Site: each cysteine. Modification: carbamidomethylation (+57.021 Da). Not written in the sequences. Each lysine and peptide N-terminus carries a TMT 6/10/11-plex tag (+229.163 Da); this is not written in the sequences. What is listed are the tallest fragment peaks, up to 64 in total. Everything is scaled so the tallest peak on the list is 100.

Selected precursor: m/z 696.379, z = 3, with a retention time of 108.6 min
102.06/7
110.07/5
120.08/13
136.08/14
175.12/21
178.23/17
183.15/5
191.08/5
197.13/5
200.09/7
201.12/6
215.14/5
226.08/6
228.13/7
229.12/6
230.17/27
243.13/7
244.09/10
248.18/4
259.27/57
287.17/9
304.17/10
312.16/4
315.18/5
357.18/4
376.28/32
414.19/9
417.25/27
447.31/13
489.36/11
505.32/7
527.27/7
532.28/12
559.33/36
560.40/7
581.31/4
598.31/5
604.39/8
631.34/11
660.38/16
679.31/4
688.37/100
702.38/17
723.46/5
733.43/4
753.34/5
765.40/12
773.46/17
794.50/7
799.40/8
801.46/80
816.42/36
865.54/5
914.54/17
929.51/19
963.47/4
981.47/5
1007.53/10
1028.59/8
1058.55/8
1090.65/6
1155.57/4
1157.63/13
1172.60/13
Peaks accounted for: {"y(1)": 175.12, "y(2)": 304.17, "y(3)": 417.25, "y(4)": 532.28, "y(5)": 631.34, "y(6)": 702.38, "y(7)": 816.42, "y(8)": 929.51, "y(9)": 1058.55, "y(10)": 1172.60, "b(3)": 559.33, "b(4)": 688.37, "b(5)": 801.46, "b(6)": 914.54, "b(7)": 1028.59, "b(8)": 1157.63, "y(7)-NH3": 799.40, "y(10)-NH3": 1155.57, "a(4)": 660.38, "a(5)": 773.46, "LD-CO internal": 201.12, "EI-CO internal": 215.14, "NE-H2O internal": 226.08, "IN internal": 228.13, "LD internal": 229.12, "EI internal": 243.13, "NE internal": 244.09, "INE internal": 357.18, "immonium E": 102.06, "intact tag": 230.17}
Proposed peptides:
* TLDEIINELNAVN[+0.9840]LER selected as M+1 0.90
Formula: C87[13C]4H153N22[15N]O32; Share of listed intensity explained: 64%; Bond coverage: 13 of 15; From protein: Uncharacterized zinc protease YmxG (ymxG, Q04805); Measured neutral mass: 2086.115 Da (M+1 peak); Residues the ladder does not order: T1-D3

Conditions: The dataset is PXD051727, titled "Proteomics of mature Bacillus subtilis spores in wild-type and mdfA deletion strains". Sampled organism(s): Bacillus subtilis PY79. Experimental condition: strain: PY79; material: mature spores; extract: high pH reversed-phase peptide fraction; fraction: 3. The digest was prepared with trypsin. Acquisition instrument: Orbitrap Fusion.